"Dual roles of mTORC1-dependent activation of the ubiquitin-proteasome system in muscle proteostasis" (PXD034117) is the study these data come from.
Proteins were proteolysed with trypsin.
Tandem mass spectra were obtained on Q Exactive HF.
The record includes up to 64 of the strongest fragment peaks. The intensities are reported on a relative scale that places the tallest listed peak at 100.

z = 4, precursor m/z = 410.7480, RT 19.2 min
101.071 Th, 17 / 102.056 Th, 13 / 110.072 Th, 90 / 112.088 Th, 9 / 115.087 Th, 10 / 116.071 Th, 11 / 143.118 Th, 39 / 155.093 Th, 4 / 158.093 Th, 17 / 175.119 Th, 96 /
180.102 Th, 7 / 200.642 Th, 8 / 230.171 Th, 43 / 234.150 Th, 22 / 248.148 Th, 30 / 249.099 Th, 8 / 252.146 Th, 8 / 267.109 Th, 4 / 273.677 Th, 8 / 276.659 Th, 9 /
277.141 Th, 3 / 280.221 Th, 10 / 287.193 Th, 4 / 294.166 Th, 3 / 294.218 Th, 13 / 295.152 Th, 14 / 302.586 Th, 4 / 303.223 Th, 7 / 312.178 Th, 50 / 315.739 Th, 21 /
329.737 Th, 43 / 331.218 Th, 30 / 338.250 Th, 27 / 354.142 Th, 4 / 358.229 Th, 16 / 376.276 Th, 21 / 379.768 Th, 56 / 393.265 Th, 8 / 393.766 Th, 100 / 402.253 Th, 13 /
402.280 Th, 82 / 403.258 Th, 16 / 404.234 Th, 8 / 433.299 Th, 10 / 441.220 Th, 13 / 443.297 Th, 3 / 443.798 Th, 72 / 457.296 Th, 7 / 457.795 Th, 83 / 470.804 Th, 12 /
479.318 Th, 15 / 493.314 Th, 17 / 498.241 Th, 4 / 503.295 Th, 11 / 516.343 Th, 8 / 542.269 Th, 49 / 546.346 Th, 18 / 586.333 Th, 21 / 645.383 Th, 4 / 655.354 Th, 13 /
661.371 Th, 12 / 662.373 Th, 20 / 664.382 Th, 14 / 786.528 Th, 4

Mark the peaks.
* 101.07 = Q immonium
* 102.06 = E immonium
* 110.07 = H immonium
* 112.09 = R-NH3 immonium
* 158.09 = y1-NH3+
* 175.12 = y1+
* 230.17 = tag ion
* 249.10 = int. EH-H2O
* 267.11 = int. EH
* 294.17 = y2-H2O+
* 294.22 = b1++
* 295.15 = y2-NH3+
* 312.18 = y2+
* 329.74 = b2++
* 393.77 = b3++
* 441.22 = y3+
* 457.80 = b4++
* 493.31 = b5++
* 542.27 = y4+
* 655.35 = y5+
* 786.53 = b3+

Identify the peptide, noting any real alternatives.
(+229.16)-K(+229.16)AQQAITEHR (prob. 0.99)

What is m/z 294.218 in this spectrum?
The ion b1++ accounts for m/z 294.218: the first residue (K), charge 2+.

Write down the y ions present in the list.
y1, y2, y3, y4 and y5.